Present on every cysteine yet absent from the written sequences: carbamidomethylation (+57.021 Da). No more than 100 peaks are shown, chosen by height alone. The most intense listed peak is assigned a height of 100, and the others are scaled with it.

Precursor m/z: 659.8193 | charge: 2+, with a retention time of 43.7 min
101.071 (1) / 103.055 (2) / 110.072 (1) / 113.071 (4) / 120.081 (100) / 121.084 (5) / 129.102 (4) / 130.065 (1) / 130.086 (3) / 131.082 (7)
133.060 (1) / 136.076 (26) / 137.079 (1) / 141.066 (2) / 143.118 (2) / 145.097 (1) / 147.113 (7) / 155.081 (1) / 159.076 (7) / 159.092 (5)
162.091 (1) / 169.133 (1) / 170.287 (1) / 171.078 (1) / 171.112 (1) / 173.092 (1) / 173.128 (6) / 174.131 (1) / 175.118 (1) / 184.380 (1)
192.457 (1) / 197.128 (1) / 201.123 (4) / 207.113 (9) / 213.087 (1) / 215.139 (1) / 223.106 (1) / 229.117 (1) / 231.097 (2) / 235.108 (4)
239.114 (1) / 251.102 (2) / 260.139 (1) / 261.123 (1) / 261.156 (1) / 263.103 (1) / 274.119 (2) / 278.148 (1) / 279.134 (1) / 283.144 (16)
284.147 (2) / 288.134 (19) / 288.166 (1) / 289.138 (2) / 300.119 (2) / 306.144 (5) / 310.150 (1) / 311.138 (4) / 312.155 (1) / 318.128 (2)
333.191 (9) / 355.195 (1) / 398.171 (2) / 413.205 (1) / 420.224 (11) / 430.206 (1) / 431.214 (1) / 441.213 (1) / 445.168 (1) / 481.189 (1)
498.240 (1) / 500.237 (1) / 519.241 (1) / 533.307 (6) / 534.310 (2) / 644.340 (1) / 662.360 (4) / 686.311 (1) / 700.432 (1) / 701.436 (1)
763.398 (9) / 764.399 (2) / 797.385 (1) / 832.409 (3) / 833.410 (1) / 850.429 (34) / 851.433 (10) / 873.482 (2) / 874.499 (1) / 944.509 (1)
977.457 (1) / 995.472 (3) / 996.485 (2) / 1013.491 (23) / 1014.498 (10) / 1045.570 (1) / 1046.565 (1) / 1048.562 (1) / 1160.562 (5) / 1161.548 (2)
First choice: ASFYSTELSWK
Conf.: confident
Elemental formula: C62H87N13O19
Error: -0.1 ppm
Explained intensity: 84%
Cleavages seen: 8 of 10
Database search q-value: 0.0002
Residues the ladder does not order: A1-S2, T6-E7
Peak assignments: F immonium (120.08), F immonium M+1 (121.08), y1-H2O (129.10), y1-NH3 (130.09), a2 (131.08), Y immonium (136.08), Y immonium M+1 (137.08), b2-H2O (141.07), y1 (147.11), b2 (159.08), W immonium (159.09), int. LS-CO (173.13), int. LS-CO M+1 (174.13), int. LS (201.12), int. SF-CO (207.11), int. TE-H2O (213.09), int. YS-CO (223.11), int. TE (231.10), int. SF (235.11), int. YS (251.10), int. SW (274.12), a3 (278.15), int. FY-CO (283.14), int. FY-CO M+1 (284.15), b3-H2O (288.13), b3-H2O M+1 (289.14), int. STE-H2O (300.12), b3 (306.14), int. FY (311.14), int. STE (318.13), y2 (333.19), int. SFY (398.17), y3 (420.22), int. STEL (431.21), int. YSTE (481.19), y8-H2O++ (498.24), y4 (533.31), y4 M+1 (534.31), y5-H2O (644.34), y6 (763.40), y6 M+1 (764.40), y7 (850.43), y7 M+1 (851.43), y8 (1013.49), y8 M+1 (1014.50), y9 (1160.56)

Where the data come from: Protease for the digest: trypsin. Instrument and fragmentation method: Q Exactive HF, HCD.